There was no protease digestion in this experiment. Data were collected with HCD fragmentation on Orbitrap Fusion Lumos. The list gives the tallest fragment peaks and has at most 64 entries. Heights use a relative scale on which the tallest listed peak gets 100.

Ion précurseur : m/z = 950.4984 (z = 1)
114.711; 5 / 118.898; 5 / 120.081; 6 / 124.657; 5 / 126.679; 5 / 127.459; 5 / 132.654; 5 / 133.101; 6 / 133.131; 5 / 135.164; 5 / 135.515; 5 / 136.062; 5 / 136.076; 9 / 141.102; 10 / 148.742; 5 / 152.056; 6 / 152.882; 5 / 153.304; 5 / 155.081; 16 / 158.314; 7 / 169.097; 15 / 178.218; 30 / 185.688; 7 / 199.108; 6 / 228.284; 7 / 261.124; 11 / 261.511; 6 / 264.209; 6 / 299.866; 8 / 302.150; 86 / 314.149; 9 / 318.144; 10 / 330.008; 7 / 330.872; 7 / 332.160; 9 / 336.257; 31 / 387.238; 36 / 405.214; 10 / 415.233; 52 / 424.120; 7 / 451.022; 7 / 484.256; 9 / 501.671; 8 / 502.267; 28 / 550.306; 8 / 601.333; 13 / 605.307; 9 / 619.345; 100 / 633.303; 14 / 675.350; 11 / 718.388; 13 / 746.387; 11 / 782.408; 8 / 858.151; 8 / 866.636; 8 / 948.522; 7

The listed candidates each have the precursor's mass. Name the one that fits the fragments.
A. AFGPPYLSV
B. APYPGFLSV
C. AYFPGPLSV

APYPGFLSV, listed as B. b and y ions matched to peaks: 2 for A, 6 for B and 2 for C.

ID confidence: 99%
Assigned peaks: y6 619.345 | PGF internal 302.150 | PGFL internal 415.233 | PGFLS internal 502.267 | b2 169.097 | b6 633.303 | y6-H2O 601.333 | a7 718.388 | b7 746.387 | PYPGFL internal 675.350 | a2 141.102 | YPG internal 318.144 | GFLS internal 405.214 | Imm-Y 136.076 | b3 332.160 | a6 605.307 | y7 782.408 | Imm-F 120.081